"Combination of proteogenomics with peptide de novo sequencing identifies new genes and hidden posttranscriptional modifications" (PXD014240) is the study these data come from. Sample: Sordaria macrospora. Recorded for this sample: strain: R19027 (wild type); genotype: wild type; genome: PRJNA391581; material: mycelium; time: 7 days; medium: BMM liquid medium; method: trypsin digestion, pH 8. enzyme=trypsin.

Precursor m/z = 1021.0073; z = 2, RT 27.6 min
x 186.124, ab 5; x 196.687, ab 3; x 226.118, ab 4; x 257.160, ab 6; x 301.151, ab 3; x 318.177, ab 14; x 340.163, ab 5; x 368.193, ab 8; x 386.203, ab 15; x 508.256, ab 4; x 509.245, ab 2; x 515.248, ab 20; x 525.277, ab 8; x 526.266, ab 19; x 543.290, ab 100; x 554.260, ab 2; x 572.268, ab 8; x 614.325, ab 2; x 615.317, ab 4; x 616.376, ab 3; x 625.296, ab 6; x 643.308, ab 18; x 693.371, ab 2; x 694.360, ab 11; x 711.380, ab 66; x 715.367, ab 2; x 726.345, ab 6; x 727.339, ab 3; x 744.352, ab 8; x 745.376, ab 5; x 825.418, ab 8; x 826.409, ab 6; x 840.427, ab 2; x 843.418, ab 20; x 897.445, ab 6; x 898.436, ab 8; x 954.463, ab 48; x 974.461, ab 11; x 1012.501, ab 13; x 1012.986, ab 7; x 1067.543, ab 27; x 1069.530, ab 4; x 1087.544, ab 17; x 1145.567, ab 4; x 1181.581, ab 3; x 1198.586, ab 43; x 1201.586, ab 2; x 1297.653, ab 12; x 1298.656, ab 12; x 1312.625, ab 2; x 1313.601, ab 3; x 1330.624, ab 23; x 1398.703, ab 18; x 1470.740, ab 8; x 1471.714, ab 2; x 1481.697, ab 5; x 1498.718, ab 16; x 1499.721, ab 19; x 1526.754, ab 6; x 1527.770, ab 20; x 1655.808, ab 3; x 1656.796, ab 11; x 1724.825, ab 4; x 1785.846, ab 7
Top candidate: AGKEEGATVMLGGEPAPQNGK
Confidence: 99%
Chemical formula: C85H141N25O31S
Mass error: +2.7 ppm
Bond coverage: 15 of 20
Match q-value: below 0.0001
Source protein: aldehyde dehydrogenase (NAD(+)) (SMACR_06449, A0A8S8ZH80)
Neutral mass: 2040.000 Da
Order not fixed by the main ion series: A1-K3, P17-Q18, N19-K21
Explained peaks:
y_3	318.177
y_5	543.290
y_6	614.325
y_7	711.380
y_8	840.427
y_9	897.445
y_10	954.463
y_11	1067.543
y_12	1198.586
y_13	1297.653
y_14	1398.703
y_16	1526.754
y_17	1655.808
b_3	257.160
b_4	386.203
b_5	515.248
b_6	572.268
b_7	643.308
b_8	744.352
b_9	843.418
b_10	974.461
b_11	1087.544
b_13	1201.586
b_14	1330.624
b_16	1498.718
y_2-H2O	186.124
y_3-NH3	301.151
y_5-NH3	526.266
y_11-H2O^2+	525.277
b_4-H2O	368.193
b_6-H2O	554.260
b_7-H2O	625.296
b_8-H2O	726.345
b_9-H2O	825.418
b_11-H2O	1069.530
b_14-H2O	1312.625
b_14-NH3	1313.601
b_16-NH3	1481.697
precursor-NH3^2+	1012.501
int(PQ)	226.118
int(PQN)	340.163
y_13 M+1	1298.656
b_16 M+1	1499.721